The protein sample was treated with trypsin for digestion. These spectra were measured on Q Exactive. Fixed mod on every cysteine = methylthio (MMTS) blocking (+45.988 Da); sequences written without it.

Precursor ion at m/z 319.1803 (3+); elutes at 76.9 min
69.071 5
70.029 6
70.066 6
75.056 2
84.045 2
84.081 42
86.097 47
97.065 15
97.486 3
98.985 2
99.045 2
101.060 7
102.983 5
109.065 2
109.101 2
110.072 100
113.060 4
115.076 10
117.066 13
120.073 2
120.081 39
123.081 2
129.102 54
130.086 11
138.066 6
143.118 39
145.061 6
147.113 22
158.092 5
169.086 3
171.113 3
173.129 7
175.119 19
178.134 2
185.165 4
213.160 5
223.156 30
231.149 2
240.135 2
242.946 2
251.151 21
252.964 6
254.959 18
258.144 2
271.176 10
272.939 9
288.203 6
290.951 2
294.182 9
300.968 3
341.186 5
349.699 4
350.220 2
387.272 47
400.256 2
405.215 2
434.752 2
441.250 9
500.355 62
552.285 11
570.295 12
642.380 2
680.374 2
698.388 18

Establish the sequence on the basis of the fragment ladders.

The precursor, m/z 319.1803 with charge state 3+, has neutral mass 954.519 Da.

y series, read from the C-terminus, beginning at water plus a proton (19.018):
y1 147.113: +128.095 = K
y2 294.182: +147.069 = F
y3 441.250: +147.068 = F
y4 570.295: +129.045 = E
y5 698.388: +128.093 = K
How far from the last y ion to MH+? 257.14 = possibly E + K, or R + T

b-ion ladder, read starting at the N-terminus, from a single proton (1.007):
b2 145.061: +144.054 = possibly G + S
b3 258.144: +113.083 = L/I

The steps fix {144.054}LKEFFK, where a mass stands for residues that they leave open. I and L are not distinguished.

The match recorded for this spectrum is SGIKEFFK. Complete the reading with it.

- SG: calculated 144.053, observed 144.054
Peptide mass: 954.517 Da (calculated).

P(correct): 99%
Fragment annotation: imm. E-H2O (84.045); imm. K-NH3 (84.081); imm. L/I (86.097); a2 (117.066); imm. F (120.081); y1-H2O (129.102); y1-NH3 (130.086); b2 (145.061); y1 (147.113); b3-H2O (240.135); b3 (258.144); y2 (294.182); y5-NH3++ (341.186); y5++ (349.699); b7++ (405.215); y7++ (434.752); y3 (441.250); y4-H2O (552.285); y4 (570.295); y5-H2O (680.374); y5 (698.388)